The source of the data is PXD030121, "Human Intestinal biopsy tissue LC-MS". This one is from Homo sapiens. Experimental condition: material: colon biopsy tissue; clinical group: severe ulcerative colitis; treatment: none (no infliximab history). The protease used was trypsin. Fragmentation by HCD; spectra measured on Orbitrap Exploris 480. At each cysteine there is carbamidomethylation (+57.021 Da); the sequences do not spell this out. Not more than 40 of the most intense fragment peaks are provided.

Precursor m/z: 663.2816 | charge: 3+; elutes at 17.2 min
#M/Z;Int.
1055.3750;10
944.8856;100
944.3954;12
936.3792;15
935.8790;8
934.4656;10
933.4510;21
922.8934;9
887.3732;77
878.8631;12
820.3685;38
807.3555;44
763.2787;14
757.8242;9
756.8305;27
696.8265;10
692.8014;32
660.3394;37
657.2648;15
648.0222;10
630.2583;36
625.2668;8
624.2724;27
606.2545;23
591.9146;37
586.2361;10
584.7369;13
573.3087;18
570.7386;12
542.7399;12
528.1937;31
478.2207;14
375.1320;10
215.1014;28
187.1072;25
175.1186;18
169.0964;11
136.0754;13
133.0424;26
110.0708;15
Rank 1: VDCTQHYELCSGNQVR plus a sodium ion in place of a proton (+21.982 Da), site not determined - 0.90
From protein: Thioredoxin domain-containing protein 5 (TXNDC5, Q8NBS9)
Protein positions: 245-260
Labelled peaks: imm H 110.0708, imm C(cam) 133.0424, imm Y 136.0754, y1 175.1186, a2 187.1072, b2 215.1014, b3 375.1320, b8++ 528.1937, y9++ 542.7399, y5 573.3087, b9++ 584.7369, y14+++ 591.9146, y10++ 624.2724, y15+++ 630.2583, y6 660.3394, y11++ 692.8014, y12++ 756.8305, y13++ 807.3555, y7 820.3685, y14-NH3++ 878.8631, y14++ 887.3732, y8 933.4510, y15-H2O++ 935.8790, y15-NH3++ 936.3792, y15++ 944.8856, b8 1055.3750